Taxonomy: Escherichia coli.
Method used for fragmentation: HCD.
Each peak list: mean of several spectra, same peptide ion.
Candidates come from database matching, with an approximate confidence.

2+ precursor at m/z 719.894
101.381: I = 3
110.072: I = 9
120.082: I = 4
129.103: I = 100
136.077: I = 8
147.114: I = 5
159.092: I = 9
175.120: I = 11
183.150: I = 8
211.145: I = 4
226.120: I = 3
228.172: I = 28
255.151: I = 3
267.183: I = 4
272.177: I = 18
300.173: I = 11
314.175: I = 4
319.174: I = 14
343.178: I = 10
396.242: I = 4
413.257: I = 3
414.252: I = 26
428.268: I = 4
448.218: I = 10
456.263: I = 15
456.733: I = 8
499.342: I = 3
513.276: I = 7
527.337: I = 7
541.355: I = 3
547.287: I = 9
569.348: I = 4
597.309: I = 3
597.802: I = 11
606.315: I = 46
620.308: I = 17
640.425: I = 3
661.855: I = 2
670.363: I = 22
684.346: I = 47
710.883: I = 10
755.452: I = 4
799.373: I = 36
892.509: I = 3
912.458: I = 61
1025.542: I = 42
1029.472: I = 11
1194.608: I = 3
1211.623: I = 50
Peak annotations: {"y1": 175.120, "y3": 319.174, "y4": 448.218, "y5": 547.287, "y6": 684.346, "y7": 799.373, "y8": 912.458, "y8^2+": 456.733, "y9": 1025.542, "y9^2+": 513.276, "y10": 1211.623, "y10^2+": 606.315, "y11^2+": 670.363, "b2": 228.172, "b3": 414.252, "b4": 527.337, "b5": 640.425, "b6": 755.452, "b7": 892.509, "y10-NH3": 1194.608, "y10-H2O^2+": 597.309, "y10-NH3^2+": 597.802, "y11-NH3^2+": 661.855, "b2-NH3": 211.145, "b3-H2O": 396.242, "a4": 499.342, "internal-WI-CO": 272.177, "internal-WI": 300.173, "internal-WIL": 413.257, "internal-KWI": 428.268, "internal-KWIL": 541.355, "imm(H)": 110.072, "imm(W)": 159.092}
Best match: VKWILDHVEGSR 99%
Modified residues: none; Elemental formula: C65H103N19O18; Calculated mass: 1437.7728 Da; Explained intensity: 71%; Cleavages seen: 10 of 11